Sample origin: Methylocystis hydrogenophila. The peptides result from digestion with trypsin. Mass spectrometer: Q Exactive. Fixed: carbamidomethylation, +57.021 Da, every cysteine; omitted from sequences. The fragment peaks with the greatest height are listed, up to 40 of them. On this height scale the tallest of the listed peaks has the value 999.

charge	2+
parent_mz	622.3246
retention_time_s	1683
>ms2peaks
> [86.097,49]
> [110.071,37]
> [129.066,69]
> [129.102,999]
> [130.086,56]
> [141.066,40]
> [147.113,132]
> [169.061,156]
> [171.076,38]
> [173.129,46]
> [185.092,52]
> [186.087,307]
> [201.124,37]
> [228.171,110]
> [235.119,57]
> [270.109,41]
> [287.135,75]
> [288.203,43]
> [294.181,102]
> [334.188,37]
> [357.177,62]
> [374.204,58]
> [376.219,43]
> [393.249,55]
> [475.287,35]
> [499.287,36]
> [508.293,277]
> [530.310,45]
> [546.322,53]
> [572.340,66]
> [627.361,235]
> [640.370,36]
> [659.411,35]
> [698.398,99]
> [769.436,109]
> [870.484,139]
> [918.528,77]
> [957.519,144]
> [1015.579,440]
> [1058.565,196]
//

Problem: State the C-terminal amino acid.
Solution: K = lysine.

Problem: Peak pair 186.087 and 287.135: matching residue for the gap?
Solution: Delta = 101.048; match: threonine (T) (residue mass 101.048).

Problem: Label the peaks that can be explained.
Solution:
mz,ion
110.071,imm. H
129.102,y1-H2O
130.086,y1-NH3
147.113,y1
169.061,b2-NH3
186.087,b2
235.119,PH internal
270.109,b3-NH3
287.135,b3
294.181,y2
334.188,PHV internal
393.249,y3
530.310,y4
627.361,y5
698.398,y6
769.436,y7
870.484,y8
957.519,y9
1058.565,y10

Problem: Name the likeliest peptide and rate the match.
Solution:
  GQTSTAAPHVFK, probability 99%
Another precursor seems to contribute: VKPSATIAVTQK [z=2] - b2 228.171, y3 376.219, y4 475.287, y5 546.322, y6 659.411, y9 918.528, y10 1015.579